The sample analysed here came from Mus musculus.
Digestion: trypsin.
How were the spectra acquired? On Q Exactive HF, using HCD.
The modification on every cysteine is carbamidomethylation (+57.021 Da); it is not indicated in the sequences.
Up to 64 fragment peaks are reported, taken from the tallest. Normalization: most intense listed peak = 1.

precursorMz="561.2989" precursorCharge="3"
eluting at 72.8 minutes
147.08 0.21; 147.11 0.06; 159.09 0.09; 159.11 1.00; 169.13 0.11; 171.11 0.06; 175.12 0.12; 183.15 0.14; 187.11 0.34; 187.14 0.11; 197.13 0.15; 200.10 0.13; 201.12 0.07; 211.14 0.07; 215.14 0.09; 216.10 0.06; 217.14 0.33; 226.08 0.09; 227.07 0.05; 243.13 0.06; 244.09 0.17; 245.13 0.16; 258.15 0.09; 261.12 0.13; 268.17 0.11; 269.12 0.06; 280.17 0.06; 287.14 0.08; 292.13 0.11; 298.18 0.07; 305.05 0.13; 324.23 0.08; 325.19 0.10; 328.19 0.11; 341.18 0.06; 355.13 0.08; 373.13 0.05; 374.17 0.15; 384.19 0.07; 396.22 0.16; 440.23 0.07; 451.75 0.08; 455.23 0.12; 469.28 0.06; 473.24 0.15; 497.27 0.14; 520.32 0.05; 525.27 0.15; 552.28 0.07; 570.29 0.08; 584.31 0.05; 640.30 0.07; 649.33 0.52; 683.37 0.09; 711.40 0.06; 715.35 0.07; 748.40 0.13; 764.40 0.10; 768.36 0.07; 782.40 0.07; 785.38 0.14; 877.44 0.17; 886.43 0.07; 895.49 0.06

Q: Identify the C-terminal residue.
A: Q = glutamine.

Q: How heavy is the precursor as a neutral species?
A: 1680.875 Da = 3 × (m/z − 1.00728).

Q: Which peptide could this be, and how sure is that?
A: SVATNPIITPVAQENQ (high)

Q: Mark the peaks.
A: 147.08 y1 | 159.11 a2 | 187.11 b2 | 244.09 y2-NH3 | 258.15 b3 | 261.12 y2 | 268.17 int(PVA) | 269.12 int(ATN-H2O) | 280.17 int(TPV-H2O) | 287.14 int(ATN) | 298.18 int(TPV) | 324.23 int(PII) | 325.19 int(NPI) | 341.18 b4-H2O | 373.13 y3-NH3 | 384.19 int(ATNP) | 396.22 int(PVAQ) | 455.23 b5-H2O | 473.24 b5 | 525.27 int(PVAQE) | 552.28 b6-H2O | 570.29 b6 | 683.37 b7 | 768.36 y7-NH3 | 785.38 y7 | 886.43 y8

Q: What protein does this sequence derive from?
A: Apolipoprotein E (Apoe, P08226), residues 296 to 311.

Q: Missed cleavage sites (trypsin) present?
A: None.